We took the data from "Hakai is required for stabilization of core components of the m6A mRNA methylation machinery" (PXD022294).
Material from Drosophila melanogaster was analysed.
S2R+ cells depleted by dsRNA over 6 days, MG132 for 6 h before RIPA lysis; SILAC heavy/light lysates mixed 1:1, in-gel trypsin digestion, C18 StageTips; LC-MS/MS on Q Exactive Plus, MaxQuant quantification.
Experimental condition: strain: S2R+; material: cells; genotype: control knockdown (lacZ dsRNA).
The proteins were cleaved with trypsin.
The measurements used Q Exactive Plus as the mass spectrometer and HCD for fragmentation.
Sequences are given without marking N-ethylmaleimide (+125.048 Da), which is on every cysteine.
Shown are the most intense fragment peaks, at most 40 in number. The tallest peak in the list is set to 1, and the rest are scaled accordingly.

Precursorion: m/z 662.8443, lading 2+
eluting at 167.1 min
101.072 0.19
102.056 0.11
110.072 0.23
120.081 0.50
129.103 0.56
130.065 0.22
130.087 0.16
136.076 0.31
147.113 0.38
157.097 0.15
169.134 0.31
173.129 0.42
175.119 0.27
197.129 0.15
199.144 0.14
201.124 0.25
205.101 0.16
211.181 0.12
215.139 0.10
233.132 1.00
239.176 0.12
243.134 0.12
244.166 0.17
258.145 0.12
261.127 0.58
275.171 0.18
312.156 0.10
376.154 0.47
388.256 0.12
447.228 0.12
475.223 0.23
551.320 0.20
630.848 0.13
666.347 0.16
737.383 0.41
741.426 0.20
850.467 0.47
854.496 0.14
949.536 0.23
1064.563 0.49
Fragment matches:
mz,ion
147.113,y1
275.171,y2
388.256,y3
551.320,y4
666.347,y5
737.383,y6
850.467,y7
949.536,y8
1064.563,y9
261.127,b2
376.154,b3
475.223,b4
129.103,y1-H2O
130.087,y1-NH3
258.145,y2-NH3
197.129,b2-CH4SO
312.156,b3-CH4SO
233.132,a2
447.228,a4
630.848,precursor-CH4SO^2
101.072,imm Q
136.076,imm Y
Proposed peptide: M[Oxidation]LDVLADYLQK
Match probability: 0.99
Elemental formula: C59H97N13O19S; Calculated mass: 1323.6744 Da; Error: -0.3 ppm; Matched intensity: 64%; Protein match: Chromodomain-helicase-DNA-binding protein 1 (Chd1, Q7KU24); Protein positions: 864-874; Organism: Drosophila melanogaster; Residues whose order the peaks leave open: M1-L2